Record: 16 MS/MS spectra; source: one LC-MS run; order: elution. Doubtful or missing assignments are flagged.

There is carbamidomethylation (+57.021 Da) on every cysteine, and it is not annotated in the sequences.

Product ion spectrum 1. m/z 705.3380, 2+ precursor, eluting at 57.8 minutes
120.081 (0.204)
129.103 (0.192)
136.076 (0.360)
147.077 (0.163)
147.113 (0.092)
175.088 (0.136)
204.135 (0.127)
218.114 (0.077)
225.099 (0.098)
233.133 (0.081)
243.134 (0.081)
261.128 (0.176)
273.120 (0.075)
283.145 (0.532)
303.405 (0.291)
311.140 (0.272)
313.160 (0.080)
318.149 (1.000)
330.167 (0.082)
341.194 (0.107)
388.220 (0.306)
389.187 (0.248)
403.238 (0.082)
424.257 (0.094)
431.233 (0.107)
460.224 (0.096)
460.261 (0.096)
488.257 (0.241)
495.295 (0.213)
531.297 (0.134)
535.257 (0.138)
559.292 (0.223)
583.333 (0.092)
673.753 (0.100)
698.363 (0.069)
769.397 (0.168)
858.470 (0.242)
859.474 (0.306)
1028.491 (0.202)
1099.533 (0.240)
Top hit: YFAGW(ox)ADKNHGK
Probability: 75%
Fragment matches:
120.081 → imm F
129.103 → y1-H2O
136.076 → imm Y
147.113 → y1
204.135 → y2
283.145 → a2
311.140 → b2
341.194 → y3
583.333 → y5
698.363 → y6
769.397 → y7
1028.491 → y9
1099.533 → y10

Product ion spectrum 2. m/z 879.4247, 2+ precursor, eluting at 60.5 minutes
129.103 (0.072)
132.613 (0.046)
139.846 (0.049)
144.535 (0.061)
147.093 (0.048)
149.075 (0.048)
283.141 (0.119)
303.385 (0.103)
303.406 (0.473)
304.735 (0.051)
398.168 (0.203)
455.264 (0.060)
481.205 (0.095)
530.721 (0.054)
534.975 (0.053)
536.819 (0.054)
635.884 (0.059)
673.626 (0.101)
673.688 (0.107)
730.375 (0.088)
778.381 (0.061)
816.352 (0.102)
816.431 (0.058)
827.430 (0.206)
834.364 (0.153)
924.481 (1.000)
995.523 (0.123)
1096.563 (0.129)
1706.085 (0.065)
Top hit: PGQDTYTAPPPSGENVK
Probability: 90%
Calculated monoisotopic mass: 1756.8268 Da | Intensity explained: 60% | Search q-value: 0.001 | Protein's organism: Drosophila melanogaster
Fragment matches:
129.103 → y1-H2O
283.141 → b3
398.168 → b4
481.205 → b5-H2O
730.375 → y7
816.352 → b8-H2O
827.430 → y8
834.364 → b8
924.481 → y9
995.523 → y10
1096.563 → y11

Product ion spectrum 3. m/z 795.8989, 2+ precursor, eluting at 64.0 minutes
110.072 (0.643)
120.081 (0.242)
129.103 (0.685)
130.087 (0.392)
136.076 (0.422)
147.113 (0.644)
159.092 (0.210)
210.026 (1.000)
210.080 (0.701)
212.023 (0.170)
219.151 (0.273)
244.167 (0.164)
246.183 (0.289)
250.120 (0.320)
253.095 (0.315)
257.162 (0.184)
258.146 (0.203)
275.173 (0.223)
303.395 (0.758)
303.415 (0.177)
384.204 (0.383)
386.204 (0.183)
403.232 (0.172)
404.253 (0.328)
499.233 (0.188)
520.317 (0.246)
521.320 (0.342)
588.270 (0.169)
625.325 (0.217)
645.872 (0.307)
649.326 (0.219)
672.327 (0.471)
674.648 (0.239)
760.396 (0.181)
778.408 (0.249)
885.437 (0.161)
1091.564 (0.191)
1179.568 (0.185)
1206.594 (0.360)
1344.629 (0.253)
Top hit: FVHDKQEWDSAVK with an M+2 precursor
Probability: 85%
Calculated monoisotopic mass: 1587.7682 Da | Intensity explained: 36% | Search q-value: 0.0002
Fragment matches:
110.072 → imm H
120.081 → imm F
129.103 → y1-H2O
130.087 → y1-NH3
147.113 → y1
159.092 → imm W
219.151 → a2
246.183 → y2
258.146 → SAV internal
384.204 → b3
386.204 → KQE internal
404.253 → y4
499.233 → b4

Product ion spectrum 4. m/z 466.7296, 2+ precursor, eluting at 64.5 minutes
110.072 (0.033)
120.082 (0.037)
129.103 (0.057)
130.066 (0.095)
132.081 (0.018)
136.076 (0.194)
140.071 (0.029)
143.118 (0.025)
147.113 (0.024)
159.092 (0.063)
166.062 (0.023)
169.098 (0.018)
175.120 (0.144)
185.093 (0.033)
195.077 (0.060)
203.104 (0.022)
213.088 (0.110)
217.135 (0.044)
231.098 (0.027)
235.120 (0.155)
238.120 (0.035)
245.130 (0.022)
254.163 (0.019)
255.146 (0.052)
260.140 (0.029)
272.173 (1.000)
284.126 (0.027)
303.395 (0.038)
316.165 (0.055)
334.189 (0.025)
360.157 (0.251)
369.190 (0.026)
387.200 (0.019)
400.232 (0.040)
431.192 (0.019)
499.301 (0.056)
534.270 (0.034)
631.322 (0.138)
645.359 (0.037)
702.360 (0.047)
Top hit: ETAPFDPR
Probability: 99%
Calculated monoisotopic mass: 931.4399 Da | Intensity explained: 66% | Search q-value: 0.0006
Fragment matches:
120.082 → imm F
169.098 → AP internal
175.120 → y1
203.104 → a2
213.088 → b2-H2O
217.135 → PF-CO internal
231.098 → b2
245.130 → PF internal
254.163 → y2-H2O
255.146 → y2-NH3
272.173 → y2
284.126 → b3-H2O
316.165 → y5²⁺
360.157 → PFD internal
369.190 → y3-H2O
387.200 → y3
431.192 → APFD internal
534.270 → y4
631.322 → y5
702.360 → y6

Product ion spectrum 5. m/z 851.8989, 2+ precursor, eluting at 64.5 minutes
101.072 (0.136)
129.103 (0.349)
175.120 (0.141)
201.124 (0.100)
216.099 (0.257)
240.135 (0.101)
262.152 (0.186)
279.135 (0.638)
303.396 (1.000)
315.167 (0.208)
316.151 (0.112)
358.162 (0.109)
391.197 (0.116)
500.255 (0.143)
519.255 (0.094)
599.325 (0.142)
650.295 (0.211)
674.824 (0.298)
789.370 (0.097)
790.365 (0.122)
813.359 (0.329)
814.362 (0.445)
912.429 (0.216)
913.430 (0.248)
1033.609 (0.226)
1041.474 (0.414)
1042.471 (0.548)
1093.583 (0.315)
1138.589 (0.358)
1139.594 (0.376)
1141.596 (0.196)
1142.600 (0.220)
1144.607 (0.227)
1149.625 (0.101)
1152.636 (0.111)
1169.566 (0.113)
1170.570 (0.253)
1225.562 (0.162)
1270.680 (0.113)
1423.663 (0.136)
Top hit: LSDSEKEVYMQESR with an M+2 precursor
Probability: 99%
Calculated monoisotopic mass: 1699.7723 Da | Intensity explained: 39% | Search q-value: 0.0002 | Protein's organism: Drosophila melanogaster
Fragment matches:
101.072 → imm Q
175.120 → y1
201.124 → b2
262.152 → y2
316.151 → b3
391.197 → y3
519.255 → y4
650.295 → y5
789.370 → b7
813.359 → y6
814.362 → y6 isotope
912.429 → y7
913.430 → y7 isotope
1041.474 → y8
1042.471 → y8 isotope
1169.566 → y9
1170.570 → y9 isotope

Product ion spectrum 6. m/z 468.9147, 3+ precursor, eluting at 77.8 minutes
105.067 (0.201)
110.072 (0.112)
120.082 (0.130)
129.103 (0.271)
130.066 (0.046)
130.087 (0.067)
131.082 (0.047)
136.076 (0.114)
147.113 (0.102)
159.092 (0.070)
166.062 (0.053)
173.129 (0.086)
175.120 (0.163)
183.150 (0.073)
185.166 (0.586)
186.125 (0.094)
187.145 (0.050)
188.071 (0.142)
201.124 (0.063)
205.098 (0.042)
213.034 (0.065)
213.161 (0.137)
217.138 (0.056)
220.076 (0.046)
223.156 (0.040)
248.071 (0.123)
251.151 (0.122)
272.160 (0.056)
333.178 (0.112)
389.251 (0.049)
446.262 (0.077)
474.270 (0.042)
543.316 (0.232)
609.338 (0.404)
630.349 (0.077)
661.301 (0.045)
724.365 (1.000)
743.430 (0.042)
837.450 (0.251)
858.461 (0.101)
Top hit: SCLGKDLSPLGEK with an M+1 precursor
Probability: 99%
Calculated monoisotopic mass: 1402.7126 Da | Intensity explained: 24% | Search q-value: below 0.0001
Fragment matches:
129.103 → y1-H2O
130.087 → y1-NH3
147.113 → y1
220.076 → a2
248.071 → b2
272.160 → y5²⁺
333.178 → y3
446.262 → y4
543.316 → y5
630.349 → y6
661.301 → b6
743.430 → y7
858.461 → y8

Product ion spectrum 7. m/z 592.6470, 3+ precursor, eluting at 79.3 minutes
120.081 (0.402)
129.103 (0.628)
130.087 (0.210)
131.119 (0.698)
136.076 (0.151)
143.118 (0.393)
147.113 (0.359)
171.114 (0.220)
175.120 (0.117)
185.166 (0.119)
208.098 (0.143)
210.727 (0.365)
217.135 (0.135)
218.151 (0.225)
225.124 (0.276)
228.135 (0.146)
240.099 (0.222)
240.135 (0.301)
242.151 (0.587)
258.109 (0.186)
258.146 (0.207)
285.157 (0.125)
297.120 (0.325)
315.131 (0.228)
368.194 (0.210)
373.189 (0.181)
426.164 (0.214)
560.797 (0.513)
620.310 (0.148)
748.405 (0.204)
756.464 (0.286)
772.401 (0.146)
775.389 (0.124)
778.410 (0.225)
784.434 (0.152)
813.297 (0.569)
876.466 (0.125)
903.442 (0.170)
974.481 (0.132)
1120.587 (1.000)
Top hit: LQEQGVPFQKEAAMAK with an M+1 precursor
Probability: 90%
Calculated monoisotopic mass: 1773.9084 Da | Intensity explained: 50% | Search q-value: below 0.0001
Fragment matches:
120.081 → imm F
129.103 → y1-H2O
130.087 → y1-NH3
147.113 → y1
218.151 → y2
225.124 → b2-NH3
242.151 → b2
285.157 → QGV internal
297.120 → EQG-H2O internal
315.131 → EQG internal
373.189 → PFQ internal
560.797 → y10²⁺
620.310 → y6
748.405 → y7
876.466 → y8
1120.587 → y10

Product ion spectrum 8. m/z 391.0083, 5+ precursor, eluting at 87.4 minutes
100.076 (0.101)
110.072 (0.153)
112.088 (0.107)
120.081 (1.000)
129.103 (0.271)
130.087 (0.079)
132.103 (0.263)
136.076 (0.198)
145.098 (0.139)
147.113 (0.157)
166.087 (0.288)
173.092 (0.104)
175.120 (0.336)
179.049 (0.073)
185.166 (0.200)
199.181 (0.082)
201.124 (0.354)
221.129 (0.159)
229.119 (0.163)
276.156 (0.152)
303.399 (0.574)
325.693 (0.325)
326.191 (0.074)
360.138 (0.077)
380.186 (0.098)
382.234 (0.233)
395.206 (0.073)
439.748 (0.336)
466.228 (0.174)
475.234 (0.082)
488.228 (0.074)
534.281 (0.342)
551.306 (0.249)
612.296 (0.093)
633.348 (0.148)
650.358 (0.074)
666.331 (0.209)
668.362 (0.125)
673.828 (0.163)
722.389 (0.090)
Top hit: ATFHKDCVIDLVGYRR with an M+1 precursor
Probability: 90%
Calculated monoisotopic mass: 1948.9942 Da | Intensity explained: 54% | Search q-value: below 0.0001 | Protein's organism: Drosophila melanogaster
Fragment matches:
110.072 → imm H
112.088 → imm R-NH3
120.081 → imm F
136.076 → imm Y
145.098 → a2
173.092 → b2
175.120 → y1
201.124 → ID-CO internal
229.119 → ID internal
276.156 → y4²⁺
325.693 → y5²⁺
382.234 → y6²⁺
439.748 → y7²⁺
534.281 → y4-NH3
551.306 → y4
633.348 → y5-NH3

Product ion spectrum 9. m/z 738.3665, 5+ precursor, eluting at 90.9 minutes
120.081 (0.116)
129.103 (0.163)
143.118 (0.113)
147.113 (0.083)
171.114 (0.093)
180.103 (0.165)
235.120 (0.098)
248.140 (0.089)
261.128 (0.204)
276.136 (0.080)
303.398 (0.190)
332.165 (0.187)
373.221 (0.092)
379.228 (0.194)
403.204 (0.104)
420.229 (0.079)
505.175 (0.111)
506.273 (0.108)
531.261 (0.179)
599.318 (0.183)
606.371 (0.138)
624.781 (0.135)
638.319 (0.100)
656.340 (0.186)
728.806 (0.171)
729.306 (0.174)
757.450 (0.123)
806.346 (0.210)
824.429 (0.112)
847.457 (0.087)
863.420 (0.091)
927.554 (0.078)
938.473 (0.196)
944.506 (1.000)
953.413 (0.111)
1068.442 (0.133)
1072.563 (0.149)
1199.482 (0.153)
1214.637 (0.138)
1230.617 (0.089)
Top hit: HPYQEKEPLKPWPNQTN(deam)PYTGEIGGPAGPEPTR with an M+1 precursor
Probability: 25%
Competing matches: HPYQEKEPLKPWPN(deam)QTNPYTGEIGGPAGPEPTR with an M+1 precursor [20%]; HPYQEKEPLKPWPNQ(deam)TNPYTGEIGGPAGPEPTR with an M+1 precursor [5%]
Fragment matches (top candidate):
235.120 → b2
373.221 → y3
599.318 → y5
656.340 → y6
824.429 → y8
938.473 → y10

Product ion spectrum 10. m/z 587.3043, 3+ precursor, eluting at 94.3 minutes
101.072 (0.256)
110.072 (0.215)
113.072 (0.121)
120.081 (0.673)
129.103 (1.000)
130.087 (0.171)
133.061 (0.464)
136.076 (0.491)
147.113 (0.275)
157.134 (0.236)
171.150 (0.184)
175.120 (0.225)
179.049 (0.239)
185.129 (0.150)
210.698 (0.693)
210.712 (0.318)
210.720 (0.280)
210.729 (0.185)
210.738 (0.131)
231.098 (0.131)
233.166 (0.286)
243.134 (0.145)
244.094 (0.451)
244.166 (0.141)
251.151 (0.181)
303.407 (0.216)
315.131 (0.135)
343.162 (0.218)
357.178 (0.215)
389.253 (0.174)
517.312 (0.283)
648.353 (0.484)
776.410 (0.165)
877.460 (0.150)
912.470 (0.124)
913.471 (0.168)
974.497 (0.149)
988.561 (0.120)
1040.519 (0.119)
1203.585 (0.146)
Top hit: DQALKYYTQMQTIR with an M+1 precursor
Probability: 99%
Calculated monoisotopic mass: 1757.8771 Da | Intensity explained: 29% | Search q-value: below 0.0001
Fragment matches:
101.072 → imm Q
136.076 → imm Y
175.120 → y1
244.094 → b2
315.131 → b3
389.253 → y3
517.312 → y4
648.353 → y5
776.410 → y6
877.460 → y7
1040.519 → y8
1203.585 → y9

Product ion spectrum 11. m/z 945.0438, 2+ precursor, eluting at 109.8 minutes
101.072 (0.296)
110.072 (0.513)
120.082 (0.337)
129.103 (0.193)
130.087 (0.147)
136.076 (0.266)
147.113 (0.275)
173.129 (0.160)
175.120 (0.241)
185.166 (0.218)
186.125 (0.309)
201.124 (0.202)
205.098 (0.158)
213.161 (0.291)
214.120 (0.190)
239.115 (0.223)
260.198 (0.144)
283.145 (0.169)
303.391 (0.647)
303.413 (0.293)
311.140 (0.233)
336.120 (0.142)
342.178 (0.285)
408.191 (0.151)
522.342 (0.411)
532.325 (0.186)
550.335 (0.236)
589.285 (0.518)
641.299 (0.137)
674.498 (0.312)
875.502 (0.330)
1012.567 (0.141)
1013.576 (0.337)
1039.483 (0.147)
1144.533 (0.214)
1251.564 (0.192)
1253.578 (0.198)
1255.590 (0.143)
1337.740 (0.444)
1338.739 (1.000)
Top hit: VLVTHPEVPQEGIDLLK with an M+2 precursor
Probability: 85%
Calculated monoisotopic mass: 1886.0513 Da | Intensity explained: 47% | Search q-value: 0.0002
Fragment matches:
101.072 → imm Q
110.072 → imm H
129.103 → y1-H2O
130.087 → y1-NH3
147.113 → y1
185.166 → a2
213.161 → b2
260.198 → y2
522.342 → a5
532.325 → b5-H2O
550.335 → b5
875.502 → b8
1012.567 → y9
1013.576 → y9 isotope
1337.740 → y12
1338.739 → y12 isotope

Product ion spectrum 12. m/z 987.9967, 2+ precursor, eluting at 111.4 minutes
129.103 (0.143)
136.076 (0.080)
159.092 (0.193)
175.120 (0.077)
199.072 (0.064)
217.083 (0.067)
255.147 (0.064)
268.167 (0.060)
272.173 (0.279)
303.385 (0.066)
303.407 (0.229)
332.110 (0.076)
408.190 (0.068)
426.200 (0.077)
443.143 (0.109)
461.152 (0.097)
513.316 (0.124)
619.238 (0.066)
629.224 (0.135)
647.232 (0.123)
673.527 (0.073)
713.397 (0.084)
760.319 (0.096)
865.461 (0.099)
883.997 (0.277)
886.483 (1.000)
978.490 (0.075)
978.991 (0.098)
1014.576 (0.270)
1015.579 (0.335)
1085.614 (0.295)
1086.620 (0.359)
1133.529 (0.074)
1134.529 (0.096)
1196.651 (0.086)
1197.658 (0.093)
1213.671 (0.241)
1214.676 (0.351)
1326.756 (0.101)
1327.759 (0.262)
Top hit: EDSEWLQAKPFEQIPR with an M+2 precursor
Probability: 95%
Calculated monoisotopic mass: 1971.9690 Da | Intensity explained: 77% | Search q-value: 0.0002 | Protein's organism: Drosophila melanogaster
Fragment matches:
159.092 → imm W
175.120 → y1
217.083 → a2
255.147 → y2-NH3
272.173 → y2
332.110 → b3
443.143 → b4-H2O
461.152 → b4
513.316 → y4
619.238 → a5
629.224 → b5-H2O
647.232 → b5
760.319 → b6
886.483 → y7
978.490 → parent-NH3²⁺
978.991 → parent-NH3²⁺ isotope
1014.576 → y8
1015.579 → y8 isotope
1085.614 → y9
1086.620 → y9 isotope
1196.651 → y10-NH3
1197.658 → y10-NH3 isotope
1213.671 → y10
1214.676 → y10 isotope
1326.756 → y11
1327.759 → y11 isotope

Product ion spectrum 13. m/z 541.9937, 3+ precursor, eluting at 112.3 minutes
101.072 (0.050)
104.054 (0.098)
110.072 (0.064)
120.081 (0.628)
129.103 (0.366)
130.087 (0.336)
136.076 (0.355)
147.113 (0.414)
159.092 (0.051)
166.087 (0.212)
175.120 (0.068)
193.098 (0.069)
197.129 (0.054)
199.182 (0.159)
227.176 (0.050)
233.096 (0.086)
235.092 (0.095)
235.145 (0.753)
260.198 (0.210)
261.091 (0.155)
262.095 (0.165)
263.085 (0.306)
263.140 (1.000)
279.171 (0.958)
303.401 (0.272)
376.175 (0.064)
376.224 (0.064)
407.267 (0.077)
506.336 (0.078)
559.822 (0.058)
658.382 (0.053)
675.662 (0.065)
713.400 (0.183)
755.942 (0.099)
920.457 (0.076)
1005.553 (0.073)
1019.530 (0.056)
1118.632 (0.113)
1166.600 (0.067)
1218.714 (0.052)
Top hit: LLTQARPQLD(-h2o)VFLK
Probability: 30%
Competing matches: LLT(-h2o)QARPQLDVFLK [10%]
The fragments leave the site open.
Fragment matches (top candidate):
101.072 → imm Q
120.081 → imm F
129.103 → y1-H2O
130.087 → y1-NH3
147.113 → y1
199.182 → a2
227.176 → b2
260.198 → y2
407.267 → y3
506.336 → y4
559.822 → b10²⁺
755.942 → y13²⁺
1118.632 → b10

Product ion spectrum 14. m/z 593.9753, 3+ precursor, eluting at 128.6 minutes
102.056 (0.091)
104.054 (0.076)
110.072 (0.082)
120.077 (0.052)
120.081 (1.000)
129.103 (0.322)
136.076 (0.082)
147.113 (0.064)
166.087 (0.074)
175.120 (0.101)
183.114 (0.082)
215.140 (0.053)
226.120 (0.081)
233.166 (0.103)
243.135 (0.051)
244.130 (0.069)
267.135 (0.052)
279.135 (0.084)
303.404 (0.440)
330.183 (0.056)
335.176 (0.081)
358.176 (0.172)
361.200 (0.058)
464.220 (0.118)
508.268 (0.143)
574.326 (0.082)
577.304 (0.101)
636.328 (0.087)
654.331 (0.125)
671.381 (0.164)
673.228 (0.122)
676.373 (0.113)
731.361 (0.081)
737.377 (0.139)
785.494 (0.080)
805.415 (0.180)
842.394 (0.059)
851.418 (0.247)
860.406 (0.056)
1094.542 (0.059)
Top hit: DGKTLTDELEVIEGMK with an M+2 precursor
Probability: 98%
Calculated monoisotopic mass: 1776.8815 Da | Intensity explained: 25% | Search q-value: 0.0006 | Protein's organism: Drosophila melanogaster
Fragment matches:
102.056 → imm E
104.054 → imm M
129.103 → y1-H2O
147.113 → y1
335.176 → y3
464.220 → y4
577.304 → y5
676.373 → y6
731.361 → b7
805.415 → y7
842.394 → b8-H2O
860.406 → b8

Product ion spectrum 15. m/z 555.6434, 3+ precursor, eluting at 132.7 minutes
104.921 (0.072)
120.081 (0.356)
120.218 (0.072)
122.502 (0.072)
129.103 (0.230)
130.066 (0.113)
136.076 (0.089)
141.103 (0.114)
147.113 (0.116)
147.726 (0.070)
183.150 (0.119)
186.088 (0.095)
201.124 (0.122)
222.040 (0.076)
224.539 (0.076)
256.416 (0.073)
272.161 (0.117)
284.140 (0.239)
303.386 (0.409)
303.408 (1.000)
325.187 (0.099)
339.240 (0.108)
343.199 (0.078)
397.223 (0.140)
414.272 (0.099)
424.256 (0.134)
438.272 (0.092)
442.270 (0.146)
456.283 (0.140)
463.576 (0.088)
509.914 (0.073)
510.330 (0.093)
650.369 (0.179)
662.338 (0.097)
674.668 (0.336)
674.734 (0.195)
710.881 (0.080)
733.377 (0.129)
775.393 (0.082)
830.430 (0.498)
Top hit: VGPLPWLAPATDDAIK with an M+1 precursor
Probability: 90%
Calculated monoisotopic mass: 1662.8981 Da | Intensity explained: 19% | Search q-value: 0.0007 | Protein's organism: Drosophila melanogaster
Fragment matches:
129.103 → a2
147.113 → y1
650.369 → b6
662.338 → y6
733.377 → y7
830.430 → y8

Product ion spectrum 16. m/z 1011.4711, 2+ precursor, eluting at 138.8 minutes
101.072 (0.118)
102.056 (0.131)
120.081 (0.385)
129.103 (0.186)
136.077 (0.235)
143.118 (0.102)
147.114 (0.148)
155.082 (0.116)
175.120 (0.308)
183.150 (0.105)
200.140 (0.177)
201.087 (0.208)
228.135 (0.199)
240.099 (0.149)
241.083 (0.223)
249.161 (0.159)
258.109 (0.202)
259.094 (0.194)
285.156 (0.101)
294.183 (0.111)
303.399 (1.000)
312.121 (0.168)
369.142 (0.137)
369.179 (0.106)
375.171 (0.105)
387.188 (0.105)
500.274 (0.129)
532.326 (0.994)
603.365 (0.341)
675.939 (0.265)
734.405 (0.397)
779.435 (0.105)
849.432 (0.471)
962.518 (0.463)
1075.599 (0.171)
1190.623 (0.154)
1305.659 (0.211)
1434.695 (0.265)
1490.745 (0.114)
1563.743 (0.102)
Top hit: EAEEQEDDLLDMAPFLR with an M+1 precursor
Probability: 95%
Calculated monoisotopic mass: 2019.9095 Da | Intensity explained: 59% | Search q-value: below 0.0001
Fragment matches:
101.072 → imm Q
102.056 → a1
120.081 → imm F
175.120 → y1
201.087 → b2
240.099 → EQ-H2O internal
241.083 → EE-H2O internal
258.109 → EQ internal
259.094 → EE internal
312.121 → b3-H2O
532.326 → y4
603.365 → y5
734.405 → y6
849.432 → y7
962.518 → y8
1075.599 → y9
1190.623 → y10
1305.659 → y11
1434.695 → y12

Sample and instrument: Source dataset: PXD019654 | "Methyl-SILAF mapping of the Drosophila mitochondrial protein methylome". Species of origin: Drosophila melanogaster. Protein digestion was performed with trypsin. The experiment used HCD for fragmentation.